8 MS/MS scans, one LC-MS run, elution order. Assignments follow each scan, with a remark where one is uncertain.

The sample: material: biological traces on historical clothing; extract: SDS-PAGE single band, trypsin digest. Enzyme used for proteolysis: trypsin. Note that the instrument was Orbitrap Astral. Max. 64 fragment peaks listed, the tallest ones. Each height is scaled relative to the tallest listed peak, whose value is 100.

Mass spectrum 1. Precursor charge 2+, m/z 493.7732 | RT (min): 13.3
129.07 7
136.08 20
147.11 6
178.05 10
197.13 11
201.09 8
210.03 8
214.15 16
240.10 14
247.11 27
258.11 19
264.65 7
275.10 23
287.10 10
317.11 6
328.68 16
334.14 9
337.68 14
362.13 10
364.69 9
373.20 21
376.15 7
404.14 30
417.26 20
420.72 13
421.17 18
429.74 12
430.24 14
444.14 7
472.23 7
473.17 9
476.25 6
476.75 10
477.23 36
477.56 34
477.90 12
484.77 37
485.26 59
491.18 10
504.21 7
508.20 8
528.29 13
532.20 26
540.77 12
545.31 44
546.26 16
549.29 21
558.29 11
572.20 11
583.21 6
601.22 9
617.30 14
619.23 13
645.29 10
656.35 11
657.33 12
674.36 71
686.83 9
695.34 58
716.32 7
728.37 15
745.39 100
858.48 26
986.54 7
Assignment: QLAEQNRK, 99%
Mass error: +1.4 ppm
Backbone bonds with an ion: 6 of 7
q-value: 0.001
Observed mass: 985.532 Da
Termini: one end was not made by the enzyme
Explained peaks:
- 147.11: y1
- 201.09: internal AE
- 214.15: a2
- 240.10: internal EQ-18
- 258.11: internal EQ
- 264.65: y4-17^2
- 328.68: y5-18^2
- 337.68: y5^2
- 364.69: y6-17^2
- 373.20: y6^2
- 417.26: y3
- 420.72: b7^2
- 429.74: y7^2
- 484.77: precursor-18^2
- 485.26: precursor-17^2
- 528.29: y4-17
- 545.31: y4
- 656.35: y5-18
- 657.33: y5-17
- 674.36: y5
- 728.37: y6-17
- 745.39: y6
- 858.48: y7
- 986.54: precursor

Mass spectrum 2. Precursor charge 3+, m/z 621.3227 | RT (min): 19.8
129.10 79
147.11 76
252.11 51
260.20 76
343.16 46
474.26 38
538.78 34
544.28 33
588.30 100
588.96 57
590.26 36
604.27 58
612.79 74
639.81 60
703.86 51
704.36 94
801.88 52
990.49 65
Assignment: VDQLKSDQ[+0.9840]SRLDSELK, 85%
Mass error: +1.8 ppm
Backbone bonds with an ion: 8 of 15
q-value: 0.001
Observed mass: 1860.946 Da
Explained peaks:
- 129.10: y1-18
- 147.11: y1
- 260.20: y2
- 343.16: b3
- 474.26: y8^2
- 538.78: y9^2
- 588.30: y15^3
- 639.81: y11^2
- 703.86: y12^2
- 801.88: b14^2

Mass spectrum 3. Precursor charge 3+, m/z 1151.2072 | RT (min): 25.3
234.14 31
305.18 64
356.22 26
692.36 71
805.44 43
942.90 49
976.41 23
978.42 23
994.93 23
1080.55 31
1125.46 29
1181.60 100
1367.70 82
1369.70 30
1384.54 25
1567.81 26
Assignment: LLEGEEC[+47.9847]RM[+15.9949]SGDLSSNVTVSVTSSTISSNVASK, 35%
Observed mass: 3450.600 Da
Explained peaks:
- 234.14: y2
- 305.18: y3
- 356.22: b3
- 692.36: y7
- 805.44: y8
- 942.90: b17^2
- 978.42: b8
- 1080.55: y11
- 1125.46: b9
- 1181.60: y12
- 1367.70: y14
- 1384.54: b12
- 1567.81: y16

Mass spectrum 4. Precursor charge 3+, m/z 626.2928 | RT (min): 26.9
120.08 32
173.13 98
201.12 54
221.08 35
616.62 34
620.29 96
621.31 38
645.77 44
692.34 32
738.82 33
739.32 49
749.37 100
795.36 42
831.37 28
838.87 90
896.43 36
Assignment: no reliable match
Observed mass: 1875.857 Da

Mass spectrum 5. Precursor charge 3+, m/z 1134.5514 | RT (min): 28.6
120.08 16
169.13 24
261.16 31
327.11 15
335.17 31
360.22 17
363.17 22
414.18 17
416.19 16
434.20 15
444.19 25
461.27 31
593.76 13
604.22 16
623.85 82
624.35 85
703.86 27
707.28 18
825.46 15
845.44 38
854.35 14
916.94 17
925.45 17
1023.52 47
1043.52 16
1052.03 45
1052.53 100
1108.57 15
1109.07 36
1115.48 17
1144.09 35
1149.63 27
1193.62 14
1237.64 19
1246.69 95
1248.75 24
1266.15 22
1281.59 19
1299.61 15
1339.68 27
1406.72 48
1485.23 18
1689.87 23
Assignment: ASGFAGSM[+15.9949]FGSVALGS[-18.0106]VC[+57.0215]PSLC[+57.0215]PPGGIHQVTINK, 15%; ASGFAGSM[+15.9949]FGSVALGSVC[+57.0215]PS[-18.0106]LC[+57.0215]PPGGIHQVTINK, 15%; ASGFAGSM[+15.9949]FGSVALGSVC[+57.0215]PSLC[+57.0215]PPGGIHQVT[-18.0106]INK, 10%
Observed mass: 3400.632 Da
Explained peaks, taking the likeliest candidate:
- 120.08: imm(F)
- 261.16: y2
- 335.17: a4
- 363.17: b4
- 416.19: b5-18
- 434.20: b5
- 444.19: internal VC[+57.0215]PS
- 707.28: b8-18
- 854.35: b9-18
- 1023.52: y19^2
- 1043.52: y20-17^2
- 1052.03: y20^2
- 1052.53: y20^2 iso1
- 1108.57: y21^2
- 1109.07: y21^2 iso1
- 1115.48: b12
- 1144.09: y22^2
- 1193.62: y23^2
- 1281.59: b14-18
- 1299.61: b14

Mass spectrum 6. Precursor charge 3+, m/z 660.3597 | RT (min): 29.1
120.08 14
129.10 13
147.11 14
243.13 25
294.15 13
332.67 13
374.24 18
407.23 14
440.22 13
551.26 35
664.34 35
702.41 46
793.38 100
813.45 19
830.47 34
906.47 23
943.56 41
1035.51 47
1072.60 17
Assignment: HTLESPQLENKLQALEK via the M+1 peak, 90%
Backbone bonds with an ion: 4 of 16
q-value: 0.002
Observed mass: 1978.057 Da (M+1 peak)
Explained peaks:
- 129.10: y1-18
- 147.11: y1
- 243.13: internal LE
- 793.38: b7
- 906.47: b8
- 943.56: y8
- 1035.51: b9
- 1072.60: y9

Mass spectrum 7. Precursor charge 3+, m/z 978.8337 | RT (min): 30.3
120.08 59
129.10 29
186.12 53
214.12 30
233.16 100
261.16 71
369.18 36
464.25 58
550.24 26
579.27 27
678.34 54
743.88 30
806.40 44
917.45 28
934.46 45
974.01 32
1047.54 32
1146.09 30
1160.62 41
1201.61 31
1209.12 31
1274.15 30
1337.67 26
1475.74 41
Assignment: FLEQQ[+0.9840]NQVLQ[+0.9840]TKWELLQQVDTSTR, 30%; FLEQQNQ[+0.9840]VLQ[+0.9840]TKWELLQQVDTSTR, 25%; FLEQQN[+0.9840]QVLQ[+0.9840]TKWELLQQVDTSTR, 25%
Observed mass: 2933.479 Da
Explained peaks, taking the likeliest candidate:
- 120.08: imm(F)
- 233.16: a2
- 261.16: b2
- 464.25: y4
- 579.27: y5
- 678.34: y6
- 806.40: y7
- 934.46: y8
- 974.01: y16^2
- 1047.54: y9
- 1160.62: y10
- 1209.12: y20^2
- 1337.67: y22^2
- 1475.74: y12

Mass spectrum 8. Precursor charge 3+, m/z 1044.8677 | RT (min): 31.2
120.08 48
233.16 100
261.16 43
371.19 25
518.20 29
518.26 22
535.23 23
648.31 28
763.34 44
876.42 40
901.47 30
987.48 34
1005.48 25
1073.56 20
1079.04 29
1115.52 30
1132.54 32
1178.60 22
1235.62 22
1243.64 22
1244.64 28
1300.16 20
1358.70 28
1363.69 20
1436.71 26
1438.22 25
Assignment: FLEQQNQVLETKWELLQQLDLNNC[+57.0215]K via the M+1 peak, 90%
Backbone bonds with an ion: 11 of 24
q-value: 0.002
Observed mass: 3131.581 Da (M+1 peak)
Explained peaks:
- 120.08: imm(F)
- 233.16: a2
- 261.16: b2
- 371.19: internal LEQ
- 518.20: y4-17
- 518.26: b4
- 535.23: y4
- 648.31: y5
- 763.34: y6
- 876.42: y7
- 901.47: y14^2
- 987.48: b8
- 1115.52: y9-17
- 1132.54: y9
- 1243.64: y20^2
- 1358.70: y11